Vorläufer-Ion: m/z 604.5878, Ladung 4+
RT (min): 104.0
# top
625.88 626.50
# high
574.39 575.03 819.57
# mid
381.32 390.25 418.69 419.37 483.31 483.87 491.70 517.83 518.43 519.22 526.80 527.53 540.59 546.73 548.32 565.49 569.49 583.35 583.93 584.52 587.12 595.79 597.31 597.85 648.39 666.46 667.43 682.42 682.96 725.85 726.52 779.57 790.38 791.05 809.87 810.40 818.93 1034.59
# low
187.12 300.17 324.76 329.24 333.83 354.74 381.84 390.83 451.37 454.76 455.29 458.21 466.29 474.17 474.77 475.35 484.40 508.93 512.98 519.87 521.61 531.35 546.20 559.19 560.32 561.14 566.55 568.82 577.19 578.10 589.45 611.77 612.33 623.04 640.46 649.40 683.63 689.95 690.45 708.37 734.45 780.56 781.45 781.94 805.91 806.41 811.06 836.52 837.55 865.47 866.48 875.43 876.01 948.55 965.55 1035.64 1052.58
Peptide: [+304.2071]-LFTLGESLGGVESLIEHPGR, 0.99
Calculated mass: 2414.3130 Da; Precursor error: +3.8 ppm; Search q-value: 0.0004; Source protein: Cystathionine gamma-synthase (KY5_5095, A0A291QF77); Position in protein: 326-345; Species: Streptomyces formicae; Precursor neutral mass: 2414.322 Da
Marked peaks: 329.24 (y3); 565.49 (b2); 566.55 (b2 iso1); 597.31 (y11²⁺); 625.88 (y12²⁺); 666.46 (b3); 667.43 (b3 iso1); 682.42 (y13²⁺); 779.57 (b4); 780.56 (b4 iso1)

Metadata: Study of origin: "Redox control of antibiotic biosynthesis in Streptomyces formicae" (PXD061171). The sample was sourced from Streptomyces formicae. Sample conditions: material: whole-cell biomass; medium: SFM agar; time: 5 days growth. The protein sample was treated with trypsin for digestion. Mass spectrometer Orbitrap Eclipse, fragmentation CID. The fragment scans are low resolution (about ±0.5 m/z).